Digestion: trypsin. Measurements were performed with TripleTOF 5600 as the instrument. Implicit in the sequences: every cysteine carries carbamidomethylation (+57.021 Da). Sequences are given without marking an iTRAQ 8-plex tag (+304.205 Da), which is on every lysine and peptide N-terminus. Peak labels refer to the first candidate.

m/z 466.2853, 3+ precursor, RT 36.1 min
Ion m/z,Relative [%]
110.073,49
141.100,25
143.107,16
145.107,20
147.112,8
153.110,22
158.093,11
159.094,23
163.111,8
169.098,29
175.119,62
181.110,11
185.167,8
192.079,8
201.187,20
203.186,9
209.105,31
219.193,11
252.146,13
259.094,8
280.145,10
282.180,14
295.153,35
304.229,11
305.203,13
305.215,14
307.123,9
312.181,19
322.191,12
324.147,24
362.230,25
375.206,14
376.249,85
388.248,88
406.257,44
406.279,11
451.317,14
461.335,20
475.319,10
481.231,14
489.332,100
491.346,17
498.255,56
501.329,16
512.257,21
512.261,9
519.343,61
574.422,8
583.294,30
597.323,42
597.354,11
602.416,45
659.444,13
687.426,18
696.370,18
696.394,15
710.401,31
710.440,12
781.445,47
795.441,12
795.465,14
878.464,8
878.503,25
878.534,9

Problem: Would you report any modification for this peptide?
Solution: Nope.

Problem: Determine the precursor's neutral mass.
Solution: The expression (m/z − 1.00728) × 3 evaluates to 1395.834 Da.

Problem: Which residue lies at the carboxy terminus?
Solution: Arginine, i.e. R.

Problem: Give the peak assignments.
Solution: 175.12 -> y1, 312.18 -> y2, 498.26 -> y3, 597.32 -> y4, 710.40 -> y5, 781.45 -> y6, 878.50 -> y7, 406.26 -> b1, 519.34 -> b2, 687.43 -> b4, 158.09 -> y1-17, 295.15 -> y2-17, 481.23 -> y3-17, 501.33 -> b2-18, 491.35 -> a2, 282.18 -> internal LPA, 110.07 -> H immonium, 159.09 -> W immonium

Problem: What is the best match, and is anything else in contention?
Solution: TLPALVWHR 99%

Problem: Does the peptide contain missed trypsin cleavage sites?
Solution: No missed cleavages.

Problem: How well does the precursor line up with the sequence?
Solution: Expected m/z 466.2837; deviation +3.4 ppm.

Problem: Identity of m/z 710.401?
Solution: m/z 710.401 is due to y5, that is, the last 5 residues (LVWHR), charge 1+.